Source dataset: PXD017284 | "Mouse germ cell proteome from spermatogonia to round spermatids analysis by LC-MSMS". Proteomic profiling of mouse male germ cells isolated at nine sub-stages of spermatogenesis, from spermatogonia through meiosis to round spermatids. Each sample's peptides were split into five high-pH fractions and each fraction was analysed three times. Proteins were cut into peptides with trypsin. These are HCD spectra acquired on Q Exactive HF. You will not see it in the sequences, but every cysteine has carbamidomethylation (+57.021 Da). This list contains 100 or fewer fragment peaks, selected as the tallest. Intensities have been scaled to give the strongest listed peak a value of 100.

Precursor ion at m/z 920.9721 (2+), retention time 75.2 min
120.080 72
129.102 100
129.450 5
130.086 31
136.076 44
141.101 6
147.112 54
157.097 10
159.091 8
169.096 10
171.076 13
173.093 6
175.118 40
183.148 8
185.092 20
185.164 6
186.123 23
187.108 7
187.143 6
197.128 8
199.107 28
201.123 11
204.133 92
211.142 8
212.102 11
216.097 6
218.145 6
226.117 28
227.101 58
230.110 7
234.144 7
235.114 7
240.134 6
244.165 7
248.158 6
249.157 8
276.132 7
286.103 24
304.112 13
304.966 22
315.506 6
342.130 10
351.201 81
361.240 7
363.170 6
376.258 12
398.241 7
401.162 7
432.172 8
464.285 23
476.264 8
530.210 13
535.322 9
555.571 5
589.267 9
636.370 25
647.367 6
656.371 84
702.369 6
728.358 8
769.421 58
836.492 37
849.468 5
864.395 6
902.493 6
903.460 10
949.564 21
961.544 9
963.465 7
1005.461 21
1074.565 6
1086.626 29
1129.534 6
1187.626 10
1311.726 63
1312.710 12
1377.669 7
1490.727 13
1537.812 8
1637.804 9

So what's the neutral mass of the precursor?
1839.930 Da, which is the difference m/z − 1.00728 multiplied by 2.

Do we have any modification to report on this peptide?
No modifications to list.

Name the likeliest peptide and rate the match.
TSDPEPQHLSLTALFGK (99%)

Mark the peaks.
129.102 = y1-H2O; 204.133 = y2; 656.371 = y12++; 351.201 = y3; 120.080 = F immonium; 1311.726 = y12; 769.421 = y14++; 227.101 = PE internal; 147.112 = y1; 836.492 = y8; 130.086 = y1-NH3; 1086.626 = y10; 199.107 = PE-CO internal; 226.117 = PQ internal; 636.370 = y6; 286.103 = b3-H2O; 186.123 = y2-H2O; 464.285 = y4; 1005.461 = b9; 949.564 = y9; 171.076 = b2-H2O; 530.210 = b5; 304.112 = b3; 1490.727 = b14; 201.123 = LS internal; 342.130 = DPE internal; 535.322 = y5; 1637.804 = b15; 589.267 = PEPQH internal; 1537.812 = y14; 401.162 = b4; 187.108 = y2-NH3; 1377.669 = b13; 647.367 = y12-H2O++; 173.093 = TA internal

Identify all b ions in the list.
b3, b4, b5, b9, b13, b14 and b15.

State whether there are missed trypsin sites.
The peptide contains none.

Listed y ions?
y1, y2, y3, y4, y5, y6, y8, y9, y10, y12 and y14.

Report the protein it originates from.
mRNA-decapping enzyme 1B (Dcp1b, Q3U564), residues 216 to 232.